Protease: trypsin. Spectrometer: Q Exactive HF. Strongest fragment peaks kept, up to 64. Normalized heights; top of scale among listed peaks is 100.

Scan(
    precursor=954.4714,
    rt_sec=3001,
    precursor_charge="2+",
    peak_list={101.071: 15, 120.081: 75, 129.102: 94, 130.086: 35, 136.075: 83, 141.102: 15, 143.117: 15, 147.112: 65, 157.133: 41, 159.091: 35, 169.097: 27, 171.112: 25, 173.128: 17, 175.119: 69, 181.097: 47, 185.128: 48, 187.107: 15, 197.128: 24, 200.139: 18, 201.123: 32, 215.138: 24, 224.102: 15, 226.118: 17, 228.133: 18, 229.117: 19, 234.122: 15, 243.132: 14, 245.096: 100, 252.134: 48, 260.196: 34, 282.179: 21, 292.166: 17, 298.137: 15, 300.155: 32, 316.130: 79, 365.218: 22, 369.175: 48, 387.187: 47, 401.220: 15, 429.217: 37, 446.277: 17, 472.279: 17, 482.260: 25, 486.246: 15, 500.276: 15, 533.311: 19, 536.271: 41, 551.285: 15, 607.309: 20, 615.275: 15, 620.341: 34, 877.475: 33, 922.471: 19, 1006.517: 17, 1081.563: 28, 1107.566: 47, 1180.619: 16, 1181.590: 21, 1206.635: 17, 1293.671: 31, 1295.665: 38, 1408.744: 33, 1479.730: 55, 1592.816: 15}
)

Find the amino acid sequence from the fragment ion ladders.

For the precursor at m/z 954.4714 in charge state 2+, the neutral mass is 1906.928 Da.

Reading from the C-terminal end, the y series starts at water plus a proton (19.018):
y1 147.112: +128.094 = K
y2 260.196: +113.084 = L/I
y3 446.277: +186.081 = W
y4 533.311: +87.034 = S
y5 620.341: +87.030 = S
y(n) 877.475: +257.134 = tentatively A + W, or E + K, or R + T, order unknown
y(n) 1006.517: +129.042 = E
y(n) 1107.566: +101.049 = T
y(n) 1206.635: +99.069 = V
y(n) 1293.671: +87.036 = S
y(n) 1479.730: +186.059 = tentatively A + D, or E + G, order unknown
y(n) 1592.816: +113.086 = L/I
Beyond the last y ion, up to the whole peptide (MH+): 315.12 = tentatively E + W, order unknown

Here is the b series, read from the N-terminus and starting from a proton (1.007):
b2 245.096: +244.089 = tentatively D + E, or M(+15.99) + P, order unknown
b3 316.130: +71.034 = A
b4 429.217: +113.087 = L/I
b6 615.275: +186.058 = tentatively A + D, or E + G, order unknown

Partial sequence: [244.089]AL[186.058]SVTE[257.134]SSWLK. L = Leu or Ile.

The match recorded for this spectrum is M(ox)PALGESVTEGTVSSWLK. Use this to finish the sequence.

Gap 244.089 -> M(ox)P (244.088)
Gap 186.058 -> GE (186.064)
Gap 257.134 -> GTV (257.138)
Peptide mass: 1906.935 Da (calculated).

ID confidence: almost certain
Assigned peaks:
245.10: b2
129.10: y1-H2O
316.13: b3
147.11: y1
1479.73: y14
252.13: b3-CH4SO
387.19: internal LGES
1107.57: y10
181.10: b2-CH4SO
429.22: b4
130.09: y1-NH3
159.09: W immonium
620.34: y5
260.20: y2
877.48: y8
300.16: internal LGE
1293.67: y12
365.22: b4-CH4SO
282.18: internal PAL
533.31: y4
922.47: prec-CH4SO 2+
446.28: y3
1006.52: y9
1206.64: y11
1592.82: y15
401.22: a4
615.28: b6
551.29: b6-CH4SO